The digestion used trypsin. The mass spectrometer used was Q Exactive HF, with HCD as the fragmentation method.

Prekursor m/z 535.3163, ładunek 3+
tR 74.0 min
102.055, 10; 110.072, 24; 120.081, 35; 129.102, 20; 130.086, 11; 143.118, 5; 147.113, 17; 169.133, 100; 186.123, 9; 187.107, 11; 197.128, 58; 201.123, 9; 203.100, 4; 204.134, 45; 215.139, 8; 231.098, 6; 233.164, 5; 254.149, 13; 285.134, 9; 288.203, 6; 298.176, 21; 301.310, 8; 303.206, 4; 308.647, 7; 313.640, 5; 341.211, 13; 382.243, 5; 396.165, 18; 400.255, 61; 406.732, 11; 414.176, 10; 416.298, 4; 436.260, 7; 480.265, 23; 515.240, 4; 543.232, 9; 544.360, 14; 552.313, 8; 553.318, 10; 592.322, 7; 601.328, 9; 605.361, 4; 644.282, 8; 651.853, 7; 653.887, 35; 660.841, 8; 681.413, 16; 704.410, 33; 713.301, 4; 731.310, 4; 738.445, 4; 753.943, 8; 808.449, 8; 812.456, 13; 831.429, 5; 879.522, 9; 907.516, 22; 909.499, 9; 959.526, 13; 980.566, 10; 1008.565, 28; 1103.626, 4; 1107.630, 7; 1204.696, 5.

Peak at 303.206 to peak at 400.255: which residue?
The gap comes to 97.049. The residue that fits is proline (P), residue mass 97.053.

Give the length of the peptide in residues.
A total of 16 residues.

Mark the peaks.
147.11 = y1 +K, 204.13 = y2 +G, 303.21 = y3 +V, 400.26 = y4 +P, 738.45 = y8, 605.36 = y12^2, 653.89 = y13^2 +P, 436.26 = y13^3, 704.41 = y14^2 +T, 753.94 = y15^2 +V, 197.13 = b2 +PV, 298.18 = b3 +T, 553.32 = b11^2, 1204.70 = b12 +V, 129.10 = y1-H2O, 130.09 = y1-NH3, 186.12 = y2-H2O, 187.11 = y2-NH3, 382.24 = y4-H2O, 169.13 = a2, 201.12 = VT internal, 254.15 = PVG internal

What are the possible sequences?
#1 PVTPVCRIPAAVPVGK	almost certain